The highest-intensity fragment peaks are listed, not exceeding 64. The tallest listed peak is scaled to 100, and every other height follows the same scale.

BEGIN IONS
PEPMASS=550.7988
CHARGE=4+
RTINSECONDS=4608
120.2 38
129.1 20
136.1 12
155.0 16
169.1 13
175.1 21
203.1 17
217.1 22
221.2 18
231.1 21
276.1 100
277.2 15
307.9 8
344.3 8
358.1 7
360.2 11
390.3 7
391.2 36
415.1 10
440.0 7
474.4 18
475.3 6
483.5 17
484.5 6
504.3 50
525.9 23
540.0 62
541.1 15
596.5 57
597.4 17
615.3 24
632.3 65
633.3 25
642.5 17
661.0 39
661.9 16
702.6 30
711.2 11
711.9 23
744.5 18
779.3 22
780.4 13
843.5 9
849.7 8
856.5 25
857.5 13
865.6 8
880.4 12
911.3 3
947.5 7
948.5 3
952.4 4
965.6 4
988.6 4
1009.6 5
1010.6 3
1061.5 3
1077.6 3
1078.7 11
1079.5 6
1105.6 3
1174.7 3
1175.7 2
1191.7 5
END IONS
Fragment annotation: 175.1 = y1; 276.1 = y2; 391.2 = y3; 504.3 = y4; 632.3 = y5; 779.3 = y6; 390.3 = y6++; 880.4 = y7; 1009.6 = y8; 965.6 = b8; 483.5 = b8++; 1078.7 = b9; 540.0 = b9++; 360.2 = b9+++; 1191.7 = b10; 596.5 = b10++; 661.0 = b11++; 642.5 = b16+++; 615.3 = y5-NH3; 1105.6 = y9-NH3; 947.5 = b8-H2O; 1061.5 = b9-NH3; 1174.7 = b10-NH3; 702.6 = b12-H2O++; 120.2 = imm. F; 633.3 = y5 13C; 780.4 = y6 13C; 1010.6 = y8 13C; 1079.5 = b9 13C; 1175.7 = b10-NH3 13C
Rank 1: KHREDVLSLLETFQLDTR
Confidence in the match: secure
Mods: none; Theoretical neutral mass: 2199.1648 Da; Backbone bonds with an ion: 10 of 17; Observed mass: 2199.166 Da; Residues whose order the peaks leave open: K1-S8

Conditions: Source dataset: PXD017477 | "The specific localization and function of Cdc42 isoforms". Sampled organism(s): Homo sapiens. The digest was prepared with trypsin. MS2 spectra: HCD, acquired on Orbitrap Fusion. Low-resolution MS/MS; allow 0.5 m/z on fragment masses.